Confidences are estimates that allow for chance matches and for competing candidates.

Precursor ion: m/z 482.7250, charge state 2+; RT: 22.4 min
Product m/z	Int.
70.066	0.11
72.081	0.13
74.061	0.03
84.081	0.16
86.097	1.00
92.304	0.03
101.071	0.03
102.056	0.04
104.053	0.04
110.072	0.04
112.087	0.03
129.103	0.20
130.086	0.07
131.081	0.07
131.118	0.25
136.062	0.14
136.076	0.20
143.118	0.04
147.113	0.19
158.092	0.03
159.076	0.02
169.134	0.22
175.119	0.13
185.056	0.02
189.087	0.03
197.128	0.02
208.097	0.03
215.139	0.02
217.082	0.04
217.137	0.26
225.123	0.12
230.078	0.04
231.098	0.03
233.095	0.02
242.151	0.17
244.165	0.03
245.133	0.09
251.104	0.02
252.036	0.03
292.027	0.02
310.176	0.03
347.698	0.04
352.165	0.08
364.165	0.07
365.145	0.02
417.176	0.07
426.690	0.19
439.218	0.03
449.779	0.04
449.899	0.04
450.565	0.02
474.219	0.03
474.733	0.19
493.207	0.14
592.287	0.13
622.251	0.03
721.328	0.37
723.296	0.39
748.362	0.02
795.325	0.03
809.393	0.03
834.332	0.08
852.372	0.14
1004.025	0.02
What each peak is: 86.097 = imm. L/I, 723.296 = y_6+, 129.103 = y_1-H2O+, 147.113 = y_1+, 242.151 = b_2+, 84.081 = imm. K-NH3, 493.207 = y_4+, 225.123 = b_2-NH3+, 834.332 = y_7-NH3+, 364.165 = y_3+, 130.086 = y_1-NH3+, 417.176 = y_7-H2O++, 102.056 = imm. E, 622.251 = y_5+, 101.071 = imm. Q, 74.061 = imm. T
Matches:
1) LQTEEGC[+57.0215]K (secure)
Modifications: carbamidomethylation on C7
Elemental formula: C38H65N11O16S
Calculated monoisotopic mass: 963.4331 Da
Precursor mass error: +2.4 ppm
Intensity explained: 44%
Bond coverage: 5 of 7
Source protein: Cytochrome P450 1B1 (Cyp1b1, Q64429)
Protein's organism: Mus musculus
Measured neutral mass: 963.435 Da

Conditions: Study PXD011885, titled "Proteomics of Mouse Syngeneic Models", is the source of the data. Sample source (organism): Mus musculus. Ten commonly used mouse syngeneic tumor models were characterised by proteomics, alongside genomics and transcriptomics, to compare them with human tumors for immuno-oncology model selection. Cells grown in vitro and tumors grown in immunocompetent strain-matched mice were split into membrane-enriched and soluble fractions. These runs are membrane fractions, one per model. Conditions of this sample: strain: EMT6; tumor type: breast cancer; extract: membrane-enriched fraction. The protease here was trypsin. Measured on Q Exactive (HCD).